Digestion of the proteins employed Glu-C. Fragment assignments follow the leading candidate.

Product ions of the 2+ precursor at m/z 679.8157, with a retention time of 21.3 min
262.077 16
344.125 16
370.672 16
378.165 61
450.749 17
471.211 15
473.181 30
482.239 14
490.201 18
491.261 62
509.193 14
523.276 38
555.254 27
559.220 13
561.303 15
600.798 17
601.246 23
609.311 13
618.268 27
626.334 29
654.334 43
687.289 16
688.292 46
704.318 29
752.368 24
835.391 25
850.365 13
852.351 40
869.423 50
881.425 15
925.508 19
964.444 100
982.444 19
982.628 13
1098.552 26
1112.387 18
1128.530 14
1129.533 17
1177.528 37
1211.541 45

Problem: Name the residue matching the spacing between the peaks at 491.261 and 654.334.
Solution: Gap: 163.073 | Match: tyrosine (Y) | Residue mass: 163.063

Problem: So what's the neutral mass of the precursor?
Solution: Computed: 1357.617 Da. Method: (m/z − 1.00728) × 2.

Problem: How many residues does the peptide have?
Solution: Peptide length = 11 residues.

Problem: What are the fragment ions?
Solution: 618.268 is y5 | 1128.530 is y9 | 491.261 is b4 | 654.334 is b5 +Y | 869.423 is b7 +SQ | 473.181 is y4-17 | 601.246 is y5-17 | 687.289 is y6-18 | 688.292 is y6-17 | 850.365 is y7-18 | 964.444 is y8-17 | 626.334 is a5 | 1129.533 is y9 M+1

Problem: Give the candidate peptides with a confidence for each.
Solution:
  VMFLYSQLDNE (confidence 99%)

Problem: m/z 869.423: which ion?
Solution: The peak at m/z 869.423 is the ion b7, which here means the first 7 residues (VMFLYSQ), charge 1+.